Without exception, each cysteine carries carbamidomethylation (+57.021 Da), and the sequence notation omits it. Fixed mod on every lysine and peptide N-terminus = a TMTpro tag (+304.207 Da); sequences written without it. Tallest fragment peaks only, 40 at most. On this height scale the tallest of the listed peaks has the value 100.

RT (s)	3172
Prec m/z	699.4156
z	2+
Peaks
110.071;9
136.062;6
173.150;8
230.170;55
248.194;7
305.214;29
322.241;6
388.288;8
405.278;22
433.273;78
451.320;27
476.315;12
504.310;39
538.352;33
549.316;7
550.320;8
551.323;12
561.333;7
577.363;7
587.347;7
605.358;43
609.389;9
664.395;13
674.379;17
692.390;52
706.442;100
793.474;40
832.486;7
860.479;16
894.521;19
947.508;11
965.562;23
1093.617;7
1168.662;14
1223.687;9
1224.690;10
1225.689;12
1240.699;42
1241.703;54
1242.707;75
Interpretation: QATSPASK - 0.99
Calculated monoisotopic mass: 1396.8171 Da | Mass error: -0.3 ppm | Bond coverage: 7 of 7 | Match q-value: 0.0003 | Source protein: Nucleolar transcription factor 1 (UBTF, P17480) | Protein positions: 386-393 | Species: Homo sapiens | Precursor neutral mass: 1396.817 Da | Residues the ladder does not order: none
Ion assignments: y4 (706.442), b1 (433.273), b4 (692.390), b3 (605.358), y5 (793.474), b2 (504.310), y2 (538.352), intact tag (305.214), y1 (451.320), y7 (965.562), a1 (405.278), y6 (894.521), b4-H2O (674.379), b6 (860.479), a4 (664.395), a2 (476.315), b7 (947.508), y3 (609.389), a3 (577.363), b3-H2O (587.347), a6 (832.486)

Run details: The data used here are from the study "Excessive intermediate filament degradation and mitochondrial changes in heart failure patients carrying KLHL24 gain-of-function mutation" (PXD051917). Organism of origin: Homo sapiens. For digestion, trypsin was used. Which instrument and fragmentation? Orbitrap Exploris 480 and HCD.